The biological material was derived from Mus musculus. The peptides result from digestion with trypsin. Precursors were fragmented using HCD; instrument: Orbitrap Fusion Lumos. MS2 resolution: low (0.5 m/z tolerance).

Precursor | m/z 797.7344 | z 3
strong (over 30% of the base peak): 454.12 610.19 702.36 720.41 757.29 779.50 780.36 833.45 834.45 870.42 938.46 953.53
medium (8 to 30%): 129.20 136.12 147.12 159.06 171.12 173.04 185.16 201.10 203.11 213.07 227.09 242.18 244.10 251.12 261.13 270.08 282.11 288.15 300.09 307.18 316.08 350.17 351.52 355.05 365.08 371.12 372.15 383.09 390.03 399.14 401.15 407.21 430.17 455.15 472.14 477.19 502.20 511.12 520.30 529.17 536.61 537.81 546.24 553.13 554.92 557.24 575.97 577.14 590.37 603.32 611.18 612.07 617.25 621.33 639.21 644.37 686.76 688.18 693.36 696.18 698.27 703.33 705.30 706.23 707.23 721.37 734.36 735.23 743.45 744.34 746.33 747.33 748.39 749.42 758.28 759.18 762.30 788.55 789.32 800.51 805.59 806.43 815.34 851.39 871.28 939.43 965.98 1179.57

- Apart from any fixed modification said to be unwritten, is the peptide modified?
  Yes, this peptide carries carbamidomethylation on C15, oxidation on M20 and carbamidomethylation on C21.

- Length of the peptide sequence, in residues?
  22 residues in total.

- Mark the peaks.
  147.12 y1 +K, 307.18 y2 +C[Carbamidomethyl], 454.12 y3 +M[Oxidation], 553.13 y4 +V, 610.19 y5 +G, 757.29 y6 +F, 870.42 y7 +I, 779.50 y14++, 251.12 b2 +HL, 350.17 b3 +V, 407.21 b4 +G, 520.30 b5 +L, 621.33 b6 +T, 720.41 b7 +V, 833.45 b8 +I, 617.25 b12++, 603.32 b6-H2O, 702.36 b7-H2O, 455.15 y3 13C, 611.18 y5 13C, 703.33 b7-H2O 13C, 721.37 b7 13C, 758.28 y6 13C, 834.45 b8 13C, 871.28 y7 13C

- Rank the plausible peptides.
  HLVGLTVIPDSTAGC[Carbamidomethyl]IFGVM[Oxidation]C[Carbamidomethyl]K
Probability correct: 0.99

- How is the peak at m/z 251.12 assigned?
  At m/z 251.12: b2, corresponding to the first 2 residues (HL), charge 1+.

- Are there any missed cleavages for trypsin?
  None.